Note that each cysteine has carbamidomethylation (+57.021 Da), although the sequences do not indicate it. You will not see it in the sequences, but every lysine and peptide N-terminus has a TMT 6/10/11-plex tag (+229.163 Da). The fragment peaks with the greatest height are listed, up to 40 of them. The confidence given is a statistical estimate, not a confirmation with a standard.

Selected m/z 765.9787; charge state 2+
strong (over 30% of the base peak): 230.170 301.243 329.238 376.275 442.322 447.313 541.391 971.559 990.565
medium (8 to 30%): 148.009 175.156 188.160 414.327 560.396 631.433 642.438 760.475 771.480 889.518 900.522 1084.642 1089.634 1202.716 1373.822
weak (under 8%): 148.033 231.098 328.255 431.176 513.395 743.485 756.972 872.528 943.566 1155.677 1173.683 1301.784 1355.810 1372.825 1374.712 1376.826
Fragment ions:
y1 +K 376.275
y2 +A 447.313
y3 +I 560.396
y4 +A 631.433
y5 +E 760.475
y6 +E 889.518
y7 +T 990.565
y8 +V 1089.634
y9 +I 1202.716
b1 +V 329.238
b2 +I 442.322
b3 +V 541.391
b4 +T 642.438
b5 +E 771.480
b6 +E 900.522
b7 +A 971.559
b8 +I 1084.642
b9 +A 1155.677
a1 301.243
a2 414.327
a3 513.395
a5 743.485
a6 872.528
a7 943.566
parent-H2O++ 756.972
TE internal 231.098
TEEA internal 431.176
whole tag 230.170
Peptide candidates:
1. VIVTEEAIAK	99%
Elemental formula: C64[13C]8H125N13[15N]2O20
Monoisotopic mass: 1529.9434 Da
Precursor mass error: -0.4 ppm
Bonds covered: 9 of 9
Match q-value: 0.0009
Protein match: Alanine--tRNA ligase, cytoplasmic (Aars1, Q8BGQ7)
Specificity: one end was not made by the enzyme
Order taken from the database: none

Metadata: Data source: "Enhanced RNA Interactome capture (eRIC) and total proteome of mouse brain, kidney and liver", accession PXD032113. Sample: Mus musculus. Organ cryosections UV-crosslinked (254 nm) or not, lysed, poly(A) RNPs captured on LNA2.T beads and RNase-eluted; SP3 digestion, TMT10plex labelling, high-pH fractionation; nano-LC C18 on Orbitrap Fusion Lumos, positive DDA. The sample: strain: C57BL/6J; genotype: wild type. Proteolytic enzyme: trypsin. Acquisition was done on Orbitrap Fusion Lumos.